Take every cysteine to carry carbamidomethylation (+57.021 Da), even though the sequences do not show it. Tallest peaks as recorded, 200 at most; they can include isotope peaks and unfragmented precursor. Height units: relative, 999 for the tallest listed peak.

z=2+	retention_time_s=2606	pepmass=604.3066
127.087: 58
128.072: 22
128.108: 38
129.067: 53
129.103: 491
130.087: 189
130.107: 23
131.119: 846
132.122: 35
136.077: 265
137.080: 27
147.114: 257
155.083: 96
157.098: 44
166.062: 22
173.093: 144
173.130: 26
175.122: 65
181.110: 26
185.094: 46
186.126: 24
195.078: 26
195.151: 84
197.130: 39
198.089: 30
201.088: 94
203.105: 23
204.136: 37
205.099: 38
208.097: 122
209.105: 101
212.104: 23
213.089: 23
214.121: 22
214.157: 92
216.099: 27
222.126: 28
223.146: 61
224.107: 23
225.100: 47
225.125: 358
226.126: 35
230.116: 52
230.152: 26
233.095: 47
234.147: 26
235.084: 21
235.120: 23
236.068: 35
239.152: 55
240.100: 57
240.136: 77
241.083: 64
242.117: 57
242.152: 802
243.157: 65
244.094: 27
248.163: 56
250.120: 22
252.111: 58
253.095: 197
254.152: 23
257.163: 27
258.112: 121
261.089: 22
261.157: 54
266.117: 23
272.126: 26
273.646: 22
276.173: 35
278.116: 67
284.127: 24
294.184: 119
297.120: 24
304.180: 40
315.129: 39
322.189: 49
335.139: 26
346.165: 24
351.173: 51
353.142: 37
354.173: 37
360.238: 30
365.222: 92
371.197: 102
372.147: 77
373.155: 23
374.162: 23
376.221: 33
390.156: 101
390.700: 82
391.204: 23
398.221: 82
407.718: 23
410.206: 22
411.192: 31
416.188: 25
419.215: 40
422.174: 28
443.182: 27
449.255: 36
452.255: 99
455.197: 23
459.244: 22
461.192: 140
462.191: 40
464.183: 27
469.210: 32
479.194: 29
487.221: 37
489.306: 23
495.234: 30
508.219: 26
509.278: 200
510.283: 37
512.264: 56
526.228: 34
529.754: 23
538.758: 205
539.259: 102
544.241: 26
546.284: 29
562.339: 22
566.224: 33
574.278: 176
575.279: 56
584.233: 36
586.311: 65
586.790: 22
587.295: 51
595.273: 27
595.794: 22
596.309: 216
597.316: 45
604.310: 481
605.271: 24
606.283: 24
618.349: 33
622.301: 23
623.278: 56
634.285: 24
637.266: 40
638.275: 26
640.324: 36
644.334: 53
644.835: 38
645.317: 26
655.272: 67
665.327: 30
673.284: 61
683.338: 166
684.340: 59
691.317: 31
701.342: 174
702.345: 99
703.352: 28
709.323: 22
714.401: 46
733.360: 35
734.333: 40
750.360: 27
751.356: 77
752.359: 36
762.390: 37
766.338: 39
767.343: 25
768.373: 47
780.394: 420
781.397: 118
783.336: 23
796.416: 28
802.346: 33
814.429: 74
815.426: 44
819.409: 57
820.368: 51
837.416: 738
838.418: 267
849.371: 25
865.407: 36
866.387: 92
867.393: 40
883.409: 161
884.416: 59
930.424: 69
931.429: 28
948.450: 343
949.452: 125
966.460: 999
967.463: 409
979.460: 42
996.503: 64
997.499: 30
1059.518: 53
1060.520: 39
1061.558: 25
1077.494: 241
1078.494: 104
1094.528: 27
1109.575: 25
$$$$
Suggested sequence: LQEGPSSGSAFK, probability 99%
Chemical formula: C52H82N14O19 | Calculated monoisotopic mass: 1206.5881 Da | Precursor mass error: +8.8 ppm | Explained intensity: 55% | Bond coverage: 11 of 11 | Residues whose order the peaks leave open: none
Ion assignments: {"966.460": "y10", "242.152": "b2", "837.416": "y9", "129.103": "y1-H2O", "604.310": "precursor++", "780.394": "y8", "967.463": "y10 M+1", "225.125": "b2-NH3", "948.450": "y10-H2O", "838.418": "y9 M+1", "147.114": "y1", "1077.494": "y11-NH3", "596.309": "y6", "538.758": "y11-H2O++", "509.278": "y5", "130.087": "y1-NH3", "683.338": "y7", "949.452": "y10-H2O M+1", "258.112": "internal QE", "294.184": "y2", "781.397": "y8 M+1", "1078.494": "y11-NH3 M+1", "539.259": "y11-H2O++ M+1", "371.197": "b3", "452.255": "y4", "155.083": "internal GP", "214.157": "a2", "365.222": "y3", "390.700": "y8++", "243.157": "b2 M+1", "684.340": "y7 M+1", "127.087": "internal GP-CO", "242.117": "internal GPS", "240.100": "internal QE-H2O", "819.409": "y9-H2O", "230.116": "internal QE-CO", "185.094": "internal PS", "597.316": "y6 M+1", "157.098": "internal PS-CO", "419.215": "y9++", "762.390": "y8-H2O", "487.221": "internal PSSGSA", "510.283": "y5 M+1", "354.173": "b3-NH3", "276.173": "y2-H2O", "226.126": "b2-NH3 M+1", "411.192": "b4-NH3", "665.327": "y7-H2O", "198.089": "internal GSA-H2O", "216.099": "internal GSA", "1094.528": "y11", "595.273": "b6-NH3", "272.126": "internal PSS", "284.127": "internal EGP", "266.117": "internal EGP-H2O", "224.107": "internal GPS-H2O", "130.107": "y1-H2O M+1", "391.204": "y8++ M+1", "410.206": "b4-H2O", "595.794": "precursor-NH3++"}

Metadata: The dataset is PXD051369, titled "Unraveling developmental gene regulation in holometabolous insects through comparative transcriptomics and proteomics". Sample origin: Bombyx mori. Digestion of the proteins employed trypsin. The instrument in this experiment was Orbitrap Exploris 480; ions were fragmented by HCD.